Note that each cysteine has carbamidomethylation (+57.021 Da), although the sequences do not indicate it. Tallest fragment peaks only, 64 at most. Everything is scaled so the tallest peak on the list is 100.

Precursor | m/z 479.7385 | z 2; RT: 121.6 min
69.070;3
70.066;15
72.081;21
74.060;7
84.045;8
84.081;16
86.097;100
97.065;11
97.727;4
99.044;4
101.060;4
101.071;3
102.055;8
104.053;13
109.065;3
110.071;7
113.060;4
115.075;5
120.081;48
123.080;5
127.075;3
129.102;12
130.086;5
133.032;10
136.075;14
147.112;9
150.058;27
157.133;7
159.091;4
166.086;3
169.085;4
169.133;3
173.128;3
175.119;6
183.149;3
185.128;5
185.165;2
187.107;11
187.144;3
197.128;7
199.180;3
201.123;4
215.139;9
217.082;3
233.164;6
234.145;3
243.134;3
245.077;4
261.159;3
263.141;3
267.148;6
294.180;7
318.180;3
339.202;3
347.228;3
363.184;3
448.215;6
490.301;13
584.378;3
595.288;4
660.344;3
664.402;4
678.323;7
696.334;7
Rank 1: KGFDFTLM (prob. 60%)
Measured neutral mass: 957.462 Da
Fragment assignments: {"86.097": "imm(L/I)", "120.081": "imm(F)", "150.058": "y1", "84.081": "imm(K-NH3)", "104.053": "imm(M)", "74.060": "imm(T)", "696.334": "b6", "678.323": "b6-H2O", "448.215": "b4", "595.288": "b5", "263.141": "y2"}

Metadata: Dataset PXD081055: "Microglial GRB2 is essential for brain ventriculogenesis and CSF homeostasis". Biological source: Mus musculus. The study asks how loss of the adaptor protein GRB2 in microglia affects brain development and cerebrospinal fluid homeostasis. Whole brains from control (Grb2 fl/fl) mice and hydrocephalic mice with microglia-specific Grb2 deletion (Cx3cr1-Cre Grb2 fl/fl) were compared by label-free proteomics. Sample conditions: material: whole brain; genotype: wild type (Grb2 fl/fl control). Digestion protease: trypsin. Spectra were acquired by HCD fragmentation; the instrument was Q Exactive Plus.